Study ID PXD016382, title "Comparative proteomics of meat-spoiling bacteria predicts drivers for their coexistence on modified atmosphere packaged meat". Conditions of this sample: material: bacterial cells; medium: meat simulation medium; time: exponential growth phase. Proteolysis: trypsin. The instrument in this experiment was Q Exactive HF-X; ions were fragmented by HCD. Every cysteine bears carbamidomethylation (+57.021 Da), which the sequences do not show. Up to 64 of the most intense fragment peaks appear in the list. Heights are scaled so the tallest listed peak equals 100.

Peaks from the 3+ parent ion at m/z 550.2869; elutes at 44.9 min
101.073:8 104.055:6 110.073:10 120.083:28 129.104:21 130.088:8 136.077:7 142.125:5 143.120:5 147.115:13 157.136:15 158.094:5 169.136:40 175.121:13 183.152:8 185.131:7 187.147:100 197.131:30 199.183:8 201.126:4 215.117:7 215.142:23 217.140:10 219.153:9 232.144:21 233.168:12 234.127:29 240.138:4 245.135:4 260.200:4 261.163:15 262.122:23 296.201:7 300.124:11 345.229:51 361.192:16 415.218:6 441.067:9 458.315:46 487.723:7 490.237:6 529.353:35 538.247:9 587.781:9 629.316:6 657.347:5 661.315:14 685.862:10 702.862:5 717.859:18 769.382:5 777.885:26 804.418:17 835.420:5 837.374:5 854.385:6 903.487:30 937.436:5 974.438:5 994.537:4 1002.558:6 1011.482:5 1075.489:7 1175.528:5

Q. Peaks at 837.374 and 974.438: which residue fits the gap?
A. The gap comes to 137.064. The residue that fits is histidine (H), residue mass 137.059.

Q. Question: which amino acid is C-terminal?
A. Lysine (K).

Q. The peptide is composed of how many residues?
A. It has 14 residues.

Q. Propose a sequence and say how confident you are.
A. {"TIIFVTHDM(ox)DEALK": "99%"}

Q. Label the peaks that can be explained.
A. 104.06: M immonium, 110.07: H immonium, 120.08: F immonium, 129.10: y1-H2O, 130.09: y1-NH3, 147.12: y1, 187.15: a2, 197.13: b2-H2O, 215.14: b2, 260.20: y2, 487.72: y8++, 538.25: y9++, 587.78: y10++, 629.32: y11-CH4SO++, 661.32: y11++, 685.86: y12-CH4SO++, 717.86: y12++, 837.37: y7, 974.44: y8, 1011.48: y9-CH4SO, 1075.49: y9
Likely co-fragmented peptide: NFVEKPKPEDAPSDLAIIGR/4 at m/z 549.80, with 175.12: y1, 232.14: y2, 262.12: b2, 345.23: y3, 361.19: b3, 458.32: y4, 490.24: b4, 529.35: y5